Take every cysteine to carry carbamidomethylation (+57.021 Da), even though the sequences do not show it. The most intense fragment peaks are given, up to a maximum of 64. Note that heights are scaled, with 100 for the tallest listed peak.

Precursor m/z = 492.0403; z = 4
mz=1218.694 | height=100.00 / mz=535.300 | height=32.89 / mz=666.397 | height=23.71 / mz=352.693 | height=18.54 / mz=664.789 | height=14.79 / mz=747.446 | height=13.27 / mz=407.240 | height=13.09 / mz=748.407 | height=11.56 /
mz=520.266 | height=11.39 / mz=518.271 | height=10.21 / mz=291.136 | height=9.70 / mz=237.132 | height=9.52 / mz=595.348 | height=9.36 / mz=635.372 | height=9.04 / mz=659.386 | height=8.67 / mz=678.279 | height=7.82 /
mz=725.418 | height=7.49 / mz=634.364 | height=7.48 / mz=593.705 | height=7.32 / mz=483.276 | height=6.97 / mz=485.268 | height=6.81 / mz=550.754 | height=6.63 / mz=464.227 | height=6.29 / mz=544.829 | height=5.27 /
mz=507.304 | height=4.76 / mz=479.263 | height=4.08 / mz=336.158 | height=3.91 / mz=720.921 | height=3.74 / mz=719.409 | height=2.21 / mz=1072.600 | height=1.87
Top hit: VHIGQVIMSIRTKLQNK, 90%
Elemental formula: C86H153N27O23S | Monoisotopic mass: 1964.1353 Da | Share of listed intensity explained: 61% | Bonds covered: 5 of 16 | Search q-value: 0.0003 | Precursor neutral mass: 1964.132 Da | Order not fixed by the main ion series: V1-H2, I3-G4, M8-K17
Peak identities:
- 237.132: b2+
- 407.240: b4+
- 485.268: y4-NH3+
- 507.304: a5+
- 518.271: b5-NH3+
- 535.300: b5+
- 634.364: b6+
- 659.386: b12-H2O++
- 666.397: y11++
- 747.446: b7+
- 1218.694: y10+

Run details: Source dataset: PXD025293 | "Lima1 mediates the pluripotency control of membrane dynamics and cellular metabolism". The specimen is from Mus musculus. The sample: treatment: proximity-dependent biotinylation of Lima1 interactors; extract: anti-biotin antibody enrichment of biotinylated peptides. Digested with trypsin. The data come from timsTOF Pro. Peaks come from MaxQuant's processed lists, in which most multiply charged fragments are given as 1+.